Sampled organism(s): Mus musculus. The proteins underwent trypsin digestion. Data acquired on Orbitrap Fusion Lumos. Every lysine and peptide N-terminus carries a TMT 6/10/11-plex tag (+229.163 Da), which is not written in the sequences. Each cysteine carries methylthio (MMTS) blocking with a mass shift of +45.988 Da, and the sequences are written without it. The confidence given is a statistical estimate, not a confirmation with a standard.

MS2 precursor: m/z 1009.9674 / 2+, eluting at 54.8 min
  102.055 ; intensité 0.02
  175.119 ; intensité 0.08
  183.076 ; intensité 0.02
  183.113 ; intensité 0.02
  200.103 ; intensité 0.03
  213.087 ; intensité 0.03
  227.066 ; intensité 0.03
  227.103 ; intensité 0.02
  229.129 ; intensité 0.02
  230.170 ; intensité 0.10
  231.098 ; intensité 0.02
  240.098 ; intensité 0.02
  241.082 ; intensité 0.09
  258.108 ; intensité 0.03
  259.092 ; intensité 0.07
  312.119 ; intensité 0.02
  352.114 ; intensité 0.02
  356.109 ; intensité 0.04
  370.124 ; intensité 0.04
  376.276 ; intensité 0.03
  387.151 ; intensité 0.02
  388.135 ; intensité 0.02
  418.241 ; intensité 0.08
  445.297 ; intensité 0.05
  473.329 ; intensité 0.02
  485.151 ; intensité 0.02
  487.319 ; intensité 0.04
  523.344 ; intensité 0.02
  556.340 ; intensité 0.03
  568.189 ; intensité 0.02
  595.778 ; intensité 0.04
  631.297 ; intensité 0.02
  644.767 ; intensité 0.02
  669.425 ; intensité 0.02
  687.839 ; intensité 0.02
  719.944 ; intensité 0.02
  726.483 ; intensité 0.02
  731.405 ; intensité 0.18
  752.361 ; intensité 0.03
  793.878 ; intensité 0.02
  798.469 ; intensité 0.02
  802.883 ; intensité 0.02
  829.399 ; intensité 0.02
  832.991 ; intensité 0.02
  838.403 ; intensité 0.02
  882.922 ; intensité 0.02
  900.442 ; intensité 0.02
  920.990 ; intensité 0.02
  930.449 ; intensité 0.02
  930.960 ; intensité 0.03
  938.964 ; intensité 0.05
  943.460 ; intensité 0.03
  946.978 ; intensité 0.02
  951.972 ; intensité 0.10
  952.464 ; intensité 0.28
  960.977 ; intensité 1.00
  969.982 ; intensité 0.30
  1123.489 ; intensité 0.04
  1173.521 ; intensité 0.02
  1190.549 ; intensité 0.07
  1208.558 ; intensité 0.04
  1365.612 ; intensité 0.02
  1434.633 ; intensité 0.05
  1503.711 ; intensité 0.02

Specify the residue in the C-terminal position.
R, arginine.

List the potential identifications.
TRS[Phospho]LECQDALETAAR 0.98

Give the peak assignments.
102.055 is Imm-E; 175.119 is y1; 213.087 is internal ET-H2O; 229.129 is y2-NH3; 230.170 is whole tag; 231.098 is internal ET; 418.241 is y4; 487.319 is b2; 556.340 is b3-H3PO4; 595.778 is b8-H3PO4^2; 631.297 is b9-H3PO4^2; 644.767 is b8^2; 669.425 is b4-H3PO4; 687.839 is b10-H3PO4^2; 731.405 is y7; 752.361 is b11-H3PO4^2; 798.469 is b5-H3PO4; 802.883 is b12-H3PO4^2; 829.399 is y8-NH3; 838.403 is b13-H3PO4^2; 960.977 is parent-H3PO4^2; 1123.489 is y10; 1190.549 is b8-H3PO4; 1365.612 is y12; 1434.633 is y13-H3PO4; 1503.711 is b11-H3PO4

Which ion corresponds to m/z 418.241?
Peak m/z 418.241 -> y4: the last 4 residues (TAAR), charge 1+.

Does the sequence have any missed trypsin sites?
Count: 1. Location: after R2.